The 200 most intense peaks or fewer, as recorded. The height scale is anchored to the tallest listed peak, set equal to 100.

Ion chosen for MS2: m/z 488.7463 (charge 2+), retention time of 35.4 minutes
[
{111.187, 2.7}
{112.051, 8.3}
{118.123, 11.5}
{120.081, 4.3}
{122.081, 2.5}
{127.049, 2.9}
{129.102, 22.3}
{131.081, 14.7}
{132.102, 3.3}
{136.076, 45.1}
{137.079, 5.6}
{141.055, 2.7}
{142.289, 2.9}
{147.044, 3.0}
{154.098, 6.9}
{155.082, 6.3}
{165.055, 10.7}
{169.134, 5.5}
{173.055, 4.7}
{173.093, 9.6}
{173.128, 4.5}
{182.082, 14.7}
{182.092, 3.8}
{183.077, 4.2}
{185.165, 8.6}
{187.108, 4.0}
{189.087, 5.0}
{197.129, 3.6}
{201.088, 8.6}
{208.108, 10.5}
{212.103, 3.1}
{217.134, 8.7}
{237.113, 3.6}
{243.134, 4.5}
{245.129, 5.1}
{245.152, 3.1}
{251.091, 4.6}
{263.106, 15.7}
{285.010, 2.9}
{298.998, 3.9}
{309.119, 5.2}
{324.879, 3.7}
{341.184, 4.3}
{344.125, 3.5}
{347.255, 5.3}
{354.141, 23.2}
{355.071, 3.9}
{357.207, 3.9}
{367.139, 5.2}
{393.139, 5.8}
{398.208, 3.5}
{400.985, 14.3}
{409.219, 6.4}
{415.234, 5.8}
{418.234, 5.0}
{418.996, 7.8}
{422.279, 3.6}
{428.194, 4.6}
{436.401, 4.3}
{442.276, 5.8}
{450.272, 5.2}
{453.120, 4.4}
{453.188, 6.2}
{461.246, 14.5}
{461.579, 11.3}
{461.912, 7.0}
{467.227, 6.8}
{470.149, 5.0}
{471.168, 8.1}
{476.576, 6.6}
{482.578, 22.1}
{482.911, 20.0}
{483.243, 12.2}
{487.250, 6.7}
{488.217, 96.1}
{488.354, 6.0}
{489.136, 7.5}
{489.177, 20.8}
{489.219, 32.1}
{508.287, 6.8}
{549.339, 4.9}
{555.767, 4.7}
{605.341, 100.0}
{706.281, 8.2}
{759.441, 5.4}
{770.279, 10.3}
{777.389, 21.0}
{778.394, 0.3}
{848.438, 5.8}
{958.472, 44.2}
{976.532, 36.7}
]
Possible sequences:
  QAGDPVARY | very high
Elemental formula: C42H65N13O14
Monoisotopic mass: 975.4774 Da
Intensity explained: 24%
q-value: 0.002
Taxon: Homo sapiens
Observed mass: 975.478 Da
Assigned peaks:
136.076 → imm. Y
137.079 → imm. Y iso1
182.082 → y1
182.092 → b2-H2O
183.077 → b2-NH3
354.141 → b4-H2O
398.208 → b8++
409.219 → y3
508.287 → y4
605.341 → y5
777.389 → y7
778.394 → y7 iso1

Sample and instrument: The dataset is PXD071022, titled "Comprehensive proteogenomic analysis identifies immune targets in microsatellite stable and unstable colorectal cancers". Organism: Homo sapiens. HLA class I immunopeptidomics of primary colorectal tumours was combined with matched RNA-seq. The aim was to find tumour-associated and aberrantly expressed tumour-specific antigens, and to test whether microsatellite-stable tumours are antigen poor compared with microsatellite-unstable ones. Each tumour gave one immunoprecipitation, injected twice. Experimental condition: material: primary tumor tissue (sigmoid colon); clinical group: colon adenocarcinoma; extract: HLA class I peptides (W6/32 immunoprecipitation). No protease digestion was performed before the peptides were measured. Acquired on Orbitrap Ascend.